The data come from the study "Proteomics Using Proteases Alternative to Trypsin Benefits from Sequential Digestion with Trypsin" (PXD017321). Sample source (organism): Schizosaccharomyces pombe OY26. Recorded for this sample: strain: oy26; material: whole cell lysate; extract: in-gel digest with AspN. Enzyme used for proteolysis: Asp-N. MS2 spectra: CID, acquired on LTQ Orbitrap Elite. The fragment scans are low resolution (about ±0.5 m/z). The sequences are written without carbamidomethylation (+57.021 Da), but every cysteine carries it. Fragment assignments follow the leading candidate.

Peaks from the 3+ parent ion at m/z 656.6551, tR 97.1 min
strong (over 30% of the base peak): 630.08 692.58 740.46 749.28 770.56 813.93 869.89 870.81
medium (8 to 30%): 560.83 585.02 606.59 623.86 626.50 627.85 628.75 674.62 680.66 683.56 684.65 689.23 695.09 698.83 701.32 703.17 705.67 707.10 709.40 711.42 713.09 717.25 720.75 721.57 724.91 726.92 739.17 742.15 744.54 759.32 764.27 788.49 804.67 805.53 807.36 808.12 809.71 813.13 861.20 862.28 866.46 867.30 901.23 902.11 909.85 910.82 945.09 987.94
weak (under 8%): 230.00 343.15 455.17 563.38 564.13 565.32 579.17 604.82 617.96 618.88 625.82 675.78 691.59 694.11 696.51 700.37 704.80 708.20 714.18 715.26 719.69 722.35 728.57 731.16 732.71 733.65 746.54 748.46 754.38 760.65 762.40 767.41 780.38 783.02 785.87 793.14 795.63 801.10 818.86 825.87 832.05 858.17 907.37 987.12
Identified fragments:
b2: 230.00
b3: 343.15
b4-NH3: 455.17
y9++: 563.38
y10++: 627.85
y11++: 692.58
y6: 721.57
y12++: 749.28
b13++: 809.71
b14++: 866.46
y14++: 869.89
Suggested sequence: DNLELEEFRTRITNSM
Posterior probability: 99%
Modified residues: none
Molecular formula: C82H134N24O30S
Precursor mass error: +0.8 ppm
Matched intensity: 19%
Bonds covered: 9 of 15
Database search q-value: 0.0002
From protein: Pentafunctional AROM polypeptide (aro1, Q9P7R0)
Protein positions: 1221-1236
Protein's organism: Schizosaccharomyces pombe
Stretches of unproven order: D1-N2, F8-T10, R11-T13, S15-M16